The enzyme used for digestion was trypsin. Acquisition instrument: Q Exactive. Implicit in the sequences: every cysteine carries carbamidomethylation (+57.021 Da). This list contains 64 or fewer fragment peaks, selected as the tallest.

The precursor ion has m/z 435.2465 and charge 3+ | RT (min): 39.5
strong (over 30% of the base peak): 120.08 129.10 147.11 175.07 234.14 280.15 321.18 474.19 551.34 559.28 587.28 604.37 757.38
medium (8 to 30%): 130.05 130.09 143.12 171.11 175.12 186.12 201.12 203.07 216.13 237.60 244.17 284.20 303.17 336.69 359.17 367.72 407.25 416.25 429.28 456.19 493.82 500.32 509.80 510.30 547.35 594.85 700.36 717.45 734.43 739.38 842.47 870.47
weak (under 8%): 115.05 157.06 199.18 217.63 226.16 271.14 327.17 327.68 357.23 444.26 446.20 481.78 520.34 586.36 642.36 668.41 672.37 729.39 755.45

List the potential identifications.
DSDRILGILSSK - 99%

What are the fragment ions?
y6 (604.37); b4 (474.19); y3 (321.18); b7 (757.38); b5 (587.28); y1-18 (129.10); y2 (234.14); y1 (147.11); a2 (175.07); y10^2+ (551.34); a5 (559.28); int. LG-28 (143.12); y1-17 (130.09); b8 (870.47); y11^2+ (594.85); int. ILG (284.20); y2-18 (216.13); int. LG (171.11); y5 (547.35); y4-18 (416.25); a8 (842.47); y7 (717.45); int. LS (201.12); b2 (203.07); y8-17^2+ (407.25); b6 (700.36); b4-18 (456.19); b7-18 (739.38); b4^2+ (237.60); int. SDR (359.17); y3-18 (303.17); y9^2+ (493.82); a7 (729.39); y4^2+ (217.63); a6 (672.37); a4 (446.20); y6-18 (586.36)
Probable second peptide in the scan: RLHLVDLNGAFAGKPK, 4+, precursor 434.76. Ions: y2 (244.17); y4 (429.28); y5 (500.32); b4 (520.34); b6 (734.43)